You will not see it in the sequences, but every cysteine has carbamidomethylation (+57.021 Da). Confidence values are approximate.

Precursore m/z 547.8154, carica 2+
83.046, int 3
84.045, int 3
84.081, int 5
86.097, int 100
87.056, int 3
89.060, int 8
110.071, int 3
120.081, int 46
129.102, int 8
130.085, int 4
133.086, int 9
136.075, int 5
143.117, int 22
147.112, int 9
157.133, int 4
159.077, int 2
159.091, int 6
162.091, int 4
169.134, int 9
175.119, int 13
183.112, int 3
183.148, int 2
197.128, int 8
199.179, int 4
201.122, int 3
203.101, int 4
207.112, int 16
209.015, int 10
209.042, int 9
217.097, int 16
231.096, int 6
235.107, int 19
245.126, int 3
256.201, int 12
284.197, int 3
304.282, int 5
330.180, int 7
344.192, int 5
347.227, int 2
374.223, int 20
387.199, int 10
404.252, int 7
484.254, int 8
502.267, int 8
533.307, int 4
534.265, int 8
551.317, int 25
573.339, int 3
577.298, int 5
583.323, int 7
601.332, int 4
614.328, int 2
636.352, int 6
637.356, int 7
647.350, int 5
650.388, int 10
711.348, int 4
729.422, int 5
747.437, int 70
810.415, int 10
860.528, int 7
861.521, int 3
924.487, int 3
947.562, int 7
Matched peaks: 147.112 [y1], 347.227 [y3], 404.252 [y4], 551.317 [y5], 650.388 [y6], 747.437 [y7], 374.223 [y7++], 860.528 [y8], 947.562 [y9], 235.107 [b2], 129.102 [y1-H2O], 130.085 [y1-NH3], 533.307 [y5-H2O], 729.422 [y7-H2O], 217.097 [b2-H2O], 330.180 [b3-H2O], 207.112 [a2], 159.077 [internal GT], 169.134 [internal PV-CO], 183.112 [internal SL-H2O], 197.128 [internal PV], 201.122 [internal SL], 502.267 [internal PVFGT], 601.332 [internal PVFGTV], 84.081 [imm(K-NH3)], 86.097 [imm(L/I)], 120.081 [imm(F)]
Peptide call: FSLPVFGTVK [0.99]
PTMs: none
Elemental formula: C54H83N11O13
Precursor mass error: -0.9 ppm
Explained intensity: 65%
Bond coverage: 8 of 9
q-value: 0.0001
From protein: Succinate--CoA ligase [ADP-forming] subunit alpha, mitochondrial (TGGT1_290600, A0A125YS59)
Position in protein: 85-94
Organism: Toxoplasma gondii
Order not fixed by the main ion series: T8-V9

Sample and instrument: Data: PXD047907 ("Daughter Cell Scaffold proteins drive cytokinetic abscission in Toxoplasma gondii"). Source organism: Toxoplasma gondii GT1. Sample conditions: material: tachyzoites. Cleavage enzyme: trypsin. The mass spectrometer was Q Exactive.